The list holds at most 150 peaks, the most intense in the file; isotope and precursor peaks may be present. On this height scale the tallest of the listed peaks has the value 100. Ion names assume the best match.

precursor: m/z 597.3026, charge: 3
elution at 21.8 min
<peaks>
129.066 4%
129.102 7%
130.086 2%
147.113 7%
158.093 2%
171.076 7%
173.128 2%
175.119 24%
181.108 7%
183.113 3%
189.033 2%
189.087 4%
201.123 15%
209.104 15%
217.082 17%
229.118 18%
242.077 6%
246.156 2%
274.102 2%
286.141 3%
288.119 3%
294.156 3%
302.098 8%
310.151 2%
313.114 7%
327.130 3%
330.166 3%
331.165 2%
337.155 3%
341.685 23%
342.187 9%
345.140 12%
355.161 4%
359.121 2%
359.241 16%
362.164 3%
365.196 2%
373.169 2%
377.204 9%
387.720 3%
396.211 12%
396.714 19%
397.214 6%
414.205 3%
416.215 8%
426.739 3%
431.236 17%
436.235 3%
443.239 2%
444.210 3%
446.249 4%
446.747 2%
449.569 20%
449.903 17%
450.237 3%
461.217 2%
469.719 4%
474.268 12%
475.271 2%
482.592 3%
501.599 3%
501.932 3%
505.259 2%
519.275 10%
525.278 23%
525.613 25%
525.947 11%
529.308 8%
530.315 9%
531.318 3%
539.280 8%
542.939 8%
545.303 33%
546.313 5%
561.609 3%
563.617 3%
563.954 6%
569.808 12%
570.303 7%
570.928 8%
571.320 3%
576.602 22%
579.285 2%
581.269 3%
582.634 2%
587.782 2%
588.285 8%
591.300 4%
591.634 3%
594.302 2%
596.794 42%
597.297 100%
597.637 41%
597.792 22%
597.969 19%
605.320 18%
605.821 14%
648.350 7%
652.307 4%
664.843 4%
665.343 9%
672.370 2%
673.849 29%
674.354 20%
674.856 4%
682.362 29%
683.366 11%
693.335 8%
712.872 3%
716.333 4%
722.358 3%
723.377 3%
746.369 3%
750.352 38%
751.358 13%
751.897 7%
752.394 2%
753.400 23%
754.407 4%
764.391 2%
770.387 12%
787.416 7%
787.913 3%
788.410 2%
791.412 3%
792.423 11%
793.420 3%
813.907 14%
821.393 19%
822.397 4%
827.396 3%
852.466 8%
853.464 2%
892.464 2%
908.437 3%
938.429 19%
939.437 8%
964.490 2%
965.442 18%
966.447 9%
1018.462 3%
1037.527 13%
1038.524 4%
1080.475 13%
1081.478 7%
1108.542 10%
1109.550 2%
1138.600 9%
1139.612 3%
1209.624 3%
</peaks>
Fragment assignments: 175.12 y1 +R | 246.16 y2 +A | 359.24 y3 +L | 474.27 y4 +D | 545.30 y5 +A | 682.36 y6 +H | 341.69 y6^2 | 753.40 y7 +A | 377.20 y7^2 | 852.47 y8 +V | 426.74 y8^2 | 519.28 y10^2 +GQ | 1138.60 y11 +T | 569.81 y11^2 | 1209.62 y12 +A | 605.32 y12^2 | 673.85 y13^2 +H | 723.38 y14^2 +V | 751.90 y15^2 +G | 501.60 y15^3 | 787.42 y16^2 +A | 525.28 y16^3 | 563.62 y17^3 +D | 217.08 b2 +TD | 288.12 b3 +A | 345.14 b4 +G | 444.21 b5 +V | 581.27 b6 +H | 652.31 b7 +A | 938.43 b10 +TGQ | 469.72 b10^2 | 1108.54 b12 +VA | 716.33 b15^2 +HAD | 158.09 y1-NH3 | 665.34 y6-NH3 | 664.84 y13-H2O^2 | 327.13 b4-H2O | 189.09 a2 | 416.22 a5 | 591.30 precursor-H2O^3 | 129.07 internal-AG | 181.11 internal-HA-CO | 201.12 internal-DL-CO | 209.10 internal-HA | 229.12 internal-DL | 294.16 internal-GVH | 310.15 internal-HAT | 365.20 internal-AGVH | 342.19 y6^2+i | 475.27 y4+i | 501.93 y15^3+i | 525.61 y16^3+i | 525.95 y16^3+2i | 591.63 precursor-H2O^3+i | 605.82 y12^2+i | 674.35 y13^2+i | 674.86 y13^2+2i | 683.37 y6+i | 752.39 y15^2+i | 754.41 y7+i | 787.91 y16^2+i | 788.41 y16^2+2i | 853.46 y8+i | 939.44 b10+i | 1109.55 b12+i | 1139.61 y11+i
Best hit: TDAGVHATGQVAHADLAR (firm, 99%)
PTMs: none; Elemental formula: C74H120N26O26; Mass error: -0.4 ppm; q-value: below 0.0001; Source protein: tRNA pseudouridine synthase A (truA, A1AZF2); Residues: 54-71; Species: Paracoccus denitrificans; Measured neutral mass: 1788.886 Da; Order not shown by the fragments: G9-Q10

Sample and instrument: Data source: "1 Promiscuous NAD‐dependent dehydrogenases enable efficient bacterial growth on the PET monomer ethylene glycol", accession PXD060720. Organism: Paracoccus denitrificans SD1. Sample conditions: material: cells. The proteins had been digested by trypsin. Measured on Orbitrap Exploris 480 (HCD).